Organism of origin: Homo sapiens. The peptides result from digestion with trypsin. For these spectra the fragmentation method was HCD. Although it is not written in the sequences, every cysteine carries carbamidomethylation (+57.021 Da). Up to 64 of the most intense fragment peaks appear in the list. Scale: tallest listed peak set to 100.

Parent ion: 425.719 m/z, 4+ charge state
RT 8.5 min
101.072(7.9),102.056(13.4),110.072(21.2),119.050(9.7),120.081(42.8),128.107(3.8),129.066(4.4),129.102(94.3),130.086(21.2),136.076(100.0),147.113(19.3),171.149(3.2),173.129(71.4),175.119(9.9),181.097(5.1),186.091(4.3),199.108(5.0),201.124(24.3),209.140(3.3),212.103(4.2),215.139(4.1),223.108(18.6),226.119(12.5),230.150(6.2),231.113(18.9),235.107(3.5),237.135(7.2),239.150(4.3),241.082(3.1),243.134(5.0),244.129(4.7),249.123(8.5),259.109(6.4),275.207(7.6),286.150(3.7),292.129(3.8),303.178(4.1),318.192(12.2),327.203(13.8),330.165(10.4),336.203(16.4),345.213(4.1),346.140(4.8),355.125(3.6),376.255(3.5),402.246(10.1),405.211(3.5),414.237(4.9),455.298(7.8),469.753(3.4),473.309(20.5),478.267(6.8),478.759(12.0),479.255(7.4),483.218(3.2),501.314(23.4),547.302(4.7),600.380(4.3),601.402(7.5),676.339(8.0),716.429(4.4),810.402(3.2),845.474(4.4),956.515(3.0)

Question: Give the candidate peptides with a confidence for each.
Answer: SLEFSYQEDKPTKK (prob. 0.99)

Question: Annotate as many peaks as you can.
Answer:
mz,ion
136.076,immonium Y
129.102,y_1-H2O
173.129,a_2
120.081,immonium F
201.124,b_2
130.086,y_1-NH3
473.309,y_4
147.113,y_1
327.203,KPT internal
102.056,immonium E
478.759,y_8-NH3++
330.165,b_3
101.072,immonium Q
455.298,y_4-H2O
275.207,y_2
601.402,y_5
478.267,y_8-H2O++
230.150,TK internal
181.097,PT-H2O internal
199.108,PT internal
243.134,LE internal
414.237,y_7-H2O++
244.129,DK internal
845.474,y_7
716.429,y_6
215.139,LE-CO internal
292.129,YQ internal
376.255,y_3
235.107,FS internal